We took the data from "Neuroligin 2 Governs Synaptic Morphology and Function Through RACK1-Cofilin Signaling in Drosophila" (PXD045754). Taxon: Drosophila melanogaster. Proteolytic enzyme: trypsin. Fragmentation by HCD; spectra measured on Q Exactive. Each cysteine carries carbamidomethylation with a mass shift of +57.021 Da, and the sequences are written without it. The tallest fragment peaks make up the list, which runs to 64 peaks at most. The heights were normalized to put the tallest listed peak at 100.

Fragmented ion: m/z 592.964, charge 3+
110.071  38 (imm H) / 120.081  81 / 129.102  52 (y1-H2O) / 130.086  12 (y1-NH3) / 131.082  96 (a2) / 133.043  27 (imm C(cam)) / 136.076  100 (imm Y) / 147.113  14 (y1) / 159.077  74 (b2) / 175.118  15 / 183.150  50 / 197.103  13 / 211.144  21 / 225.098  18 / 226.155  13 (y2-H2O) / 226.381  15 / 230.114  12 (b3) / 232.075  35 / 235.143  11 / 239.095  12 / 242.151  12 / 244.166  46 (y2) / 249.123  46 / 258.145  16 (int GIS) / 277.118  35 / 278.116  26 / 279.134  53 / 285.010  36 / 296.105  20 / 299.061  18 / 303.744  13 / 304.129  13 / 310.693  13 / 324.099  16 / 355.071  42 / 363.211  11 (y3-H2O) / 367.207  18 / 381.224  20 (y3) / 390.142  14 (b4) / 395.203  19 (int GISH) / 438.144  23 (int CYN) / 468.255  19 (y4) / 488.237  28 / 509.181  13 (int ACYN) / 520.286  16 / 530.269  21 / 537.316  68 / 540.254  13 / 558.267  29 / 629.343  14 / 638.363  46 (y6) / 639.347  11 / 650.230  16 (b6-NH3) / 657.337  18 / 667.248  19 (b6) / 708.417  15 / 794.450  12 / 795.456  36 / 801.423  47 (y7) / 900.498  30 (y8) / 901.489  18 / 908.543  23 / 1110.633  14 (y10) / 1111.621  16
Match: SAACYNPIVYGISHPK
Probability: 0.99
Could also be: n/a
Matched intensity: 45%
Bonds covered: 11 of 15
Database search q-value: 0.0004
Source protein: Opsin Rh1 (ninaE, P06002)
Organism: Drosophila melanogaster
Precursor neutral mass: 1775.870 Da
Residues whose order the peaks leave open: S1-A2, Y5-N6, P7-I8, G11-I12